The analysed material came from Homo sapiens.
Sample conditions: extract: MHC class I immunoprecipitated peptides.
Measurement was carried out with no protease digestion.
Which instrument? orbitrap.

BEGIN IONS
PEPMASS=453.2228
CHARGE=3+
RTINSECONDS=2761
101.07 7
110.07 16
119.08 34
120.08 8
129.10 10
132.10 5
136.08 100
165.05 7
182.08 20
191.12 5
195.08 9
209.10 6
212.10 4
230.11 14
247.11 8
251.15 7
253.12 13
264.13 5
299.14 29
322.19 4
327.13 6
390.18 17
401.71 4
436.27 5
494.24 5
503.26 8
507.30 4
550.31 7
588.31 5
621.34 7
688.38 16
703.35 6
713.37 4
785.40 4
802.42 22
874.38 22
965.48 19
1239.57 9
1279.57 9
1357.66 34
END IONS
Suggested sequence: TQYYNGKIHAY [99%]
Elemental formula: C63H88N16O18; Precursor error: +0.2 ppm; Share of listed intensity explained: 69%; From protein: U5 small nuclear ribonucleoprotein 200 kDa helicase (SNRNP200, O75643); Position in protein: 1666-1676; Organism: Homo sapiens; Observed mass: 1356.647 Da; Residues whose order the peaks leave open: T1-Q2, G6-K7
Assigned peaks:
mz,ion
182.08,y1
253.12,y2
390.18,y3
503.26,y4
688.38,y6
802.42,y7
401.71,y7^2
965.48,y8
230.11,b2
785.40,y7-NH3
1239.57,y10-NH3
212.10,b2-H2O
1357.66,p
209.10,int(HA)
251.15,int(IH)
299.14,int(YY-CO)
322.19,int(IHA)
327.13,int(YY)
436.27,int(GKIH)
101.07,immonium Q
110.07,immonium H
136.08,immonium Y